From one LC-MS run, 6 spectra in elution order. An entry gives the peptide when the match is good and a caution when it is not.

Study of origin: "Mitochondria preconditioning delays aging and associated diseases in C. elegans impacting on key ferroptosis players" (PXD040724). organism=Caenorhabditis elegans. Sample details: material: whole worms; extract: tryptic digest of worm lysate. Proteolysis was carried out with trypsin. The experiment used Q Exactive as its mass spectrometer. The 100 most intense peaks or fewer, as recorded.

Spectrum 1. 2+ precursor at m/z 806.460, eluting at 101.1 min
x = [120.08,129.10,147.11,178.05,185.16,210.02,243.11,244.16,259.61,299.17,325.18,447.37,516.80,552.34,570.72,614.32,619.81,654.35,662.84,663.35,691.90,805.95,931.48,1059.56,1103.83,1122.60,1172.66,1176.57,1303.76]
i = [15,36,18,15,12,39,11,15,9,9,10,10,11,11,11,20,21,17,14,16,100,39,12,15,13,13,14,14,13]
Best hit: LDPIIKELESGTAPK with an M+1 precursor
Confidence: high
Peak assignments:
m/z 129.10: y1-H2O
m/z 147.11: y1
m/z 244.16: y2
m/z 552.34: b5
m/z 691.90: y13 2+
m/z 805.95: precursor 2+
m/z 931.48: y9
m/z 1059.56: y10
m/z 1172.66: y11

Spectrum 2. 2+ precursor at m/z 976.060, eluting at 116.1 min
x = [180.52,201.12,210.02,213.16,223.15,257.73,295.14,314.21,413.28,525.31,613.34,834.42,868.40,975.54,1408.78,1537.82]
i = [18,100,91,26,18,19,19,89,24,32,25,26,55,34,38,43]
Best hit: TVLVEGTSGNLGIALAHIGK with an M+1 precursor
Confidence: high
Peak assignments:
m/z 201.12: b2
m/z 213.16: VL internal
m/z 314.21: b3
m/z 413.28: b4
m/z 525.31: y5
m/z 1408.78: y15
m/z 1537.82: y16

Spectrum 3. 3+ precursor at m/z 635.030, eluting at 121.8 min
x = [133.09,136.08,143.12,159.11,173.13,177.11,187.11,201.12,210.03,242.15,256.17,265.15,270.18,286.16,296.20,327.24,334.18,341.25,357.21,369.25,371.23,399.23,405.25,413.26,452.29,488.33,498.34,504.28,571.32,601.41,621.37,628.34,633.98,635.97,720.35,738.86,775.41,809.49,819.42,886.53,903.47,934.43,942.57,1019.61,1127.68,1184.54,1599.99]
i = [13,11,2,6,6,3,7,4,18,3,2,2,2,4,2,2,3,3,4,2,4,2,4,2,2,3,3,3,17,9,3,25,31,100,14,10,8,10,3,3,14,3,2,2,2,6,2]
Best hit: LKVFIPSTIGAFGPTTPR with an M+1 precursor
Confidence: high
Peak assignments:
m/z 242.15: IGA internal
m/z 286.16: y5 2+
m/z 341.25: b3
m/z 399.23: IPST internal
m/z 488.33: b4
m/z 571.32: y5
m/z 601.41: b5
m/z 628.34: y6
m/z 775.41: y7
m/z 886.53: b8
m/z 903.47: y9
m/z 1127.68: b11

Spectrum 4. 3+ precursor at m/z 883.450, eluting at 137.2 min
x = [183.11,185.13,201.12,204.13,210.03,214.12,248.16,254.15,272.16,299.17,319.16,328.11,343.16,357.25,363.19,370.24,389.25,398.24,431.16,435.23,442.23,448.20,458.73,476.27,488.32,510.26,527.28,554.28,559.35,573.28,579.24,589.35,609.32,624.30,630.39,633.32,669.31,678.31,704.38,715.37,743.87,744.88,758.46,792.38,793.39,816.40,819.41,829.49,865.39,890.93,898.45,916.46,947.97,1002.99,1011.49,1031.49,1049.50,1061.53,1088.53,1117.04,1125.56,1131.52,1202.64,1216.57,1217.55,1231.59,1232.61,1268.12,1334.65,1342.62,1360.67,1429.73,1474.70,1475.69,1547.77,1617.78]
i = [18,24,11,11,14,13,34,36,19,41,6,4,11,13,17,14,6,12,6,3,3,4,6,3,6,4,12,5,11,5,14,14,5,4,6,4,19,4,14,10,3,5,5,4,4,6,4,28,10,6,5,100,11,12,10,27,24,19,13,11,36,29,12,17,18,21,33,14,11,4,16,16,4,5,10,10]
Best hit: LANVEVQLYEKDTLDPDDLLDTK with an M+1 precursor
Confidence: high
Alternative assignments: LANVEVQ(deam)LYEKDTLDPDDLLDTK, very low
Peak assignments under the best match:
m/z 185.13: b2
m/z 214.12: NV internal
m/z 248.16: y2
m/z 299.17: b3
m/z 328.11: DPD internal
m/z 343.16: NVE internal
m/z 363.19: y3
m/z 370.24: a4
m/z 398.24: b4
m/z 442.23: NVEV internal
m/z 458.73: y8 2+
m/z 476.27: y4
m/z 510.26: b5-NH3
m/z 527.28: b5
m/z 554.28: PDDLL internal
m/z 589.35: y5
m/z 609.32: b6-NH3
m/z 669.31: PDDLLD internal
m/z 704.38: y6
m/z 743.87: b13-NH3 2+
m/z 744.88: y13 2+
m/z 819.41: y7
m/z 890.93: y15 2+
m/z 898.45: y8-H2O
m/z 916.46: y8
m/z 1002.99: y17-NH3 2+
m/z 1011.49: y17 2+
m/z 1031.49: y9
m/z 1117.04: y19-NH3 2+
m/z 1125.56: y19 2+
m/z 1342.62: y12-H2O
m/z 1360.67: y12
m/z 1617.78: y14

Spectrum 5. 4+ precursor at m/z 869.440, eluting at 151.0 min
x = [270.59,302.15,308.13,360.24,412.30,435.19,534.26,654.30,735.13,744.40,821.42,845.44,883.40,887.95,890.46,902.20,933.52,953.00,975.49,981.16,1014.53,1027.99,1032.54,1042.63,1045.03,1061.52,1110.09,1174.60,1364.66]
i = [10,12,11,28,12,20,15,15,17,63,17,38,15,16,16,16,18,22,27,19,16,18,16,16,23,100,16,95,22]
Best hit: ATFDVTLEVENHLTALSNMNVISETPTADGKR with an M+1 precursor
Confidence: moderate
Alternative assignments: ATFDVTLEVENHLTALSN(deam)MNVISETPTADGKR, very low
Peak assignments under the best match:
m/z 302.15: b3-H2O
m/z 360.24: y3
m/z 435.19: b4
m/z 534.26: b5
m/z 744.40: y7
m/z 821.42: b15 2+
m/z 845.44: y8
m/z 1061.52: y10
m/z 1174.60: y11

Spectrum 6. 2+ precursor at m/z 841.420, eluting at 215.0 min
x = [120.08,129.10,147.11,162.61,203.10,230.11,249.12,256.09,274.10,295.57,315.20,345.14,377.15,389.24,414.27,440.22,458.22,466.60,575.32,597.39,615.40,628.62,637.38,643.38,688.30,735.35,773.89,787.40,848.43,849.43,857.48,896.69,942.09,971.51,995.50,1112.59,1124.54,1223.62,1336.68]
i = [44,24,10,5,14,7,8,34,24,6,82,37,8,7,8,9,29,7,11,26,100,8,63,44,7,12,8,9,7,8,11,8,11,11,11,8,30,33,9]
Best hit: DSAALVEFLC(cam)WLEK with an M+1 precursor
Confidence: very high
Peak assignments:
m/z 120.08: imm(F)
m/z 129.10: y1-H2O
m/z 147.11: y1
m/z 230.11: SAA internal
m/z 256.09: b3-H2O
m/z 274.10: b3
m/z 345.14: b4
m/z 389.24: y3
m/z 440.22: b5-H2O
m/z 458.22: b5
m/z 575.32: y4
m/z 735.35: y5
m/z 848.43: y6
m/z 849.43: y6 isotope
m/z 995.50: y7
m/z 1124.54: y8
m/z 1223.62: y9
m/z 1336.68: y10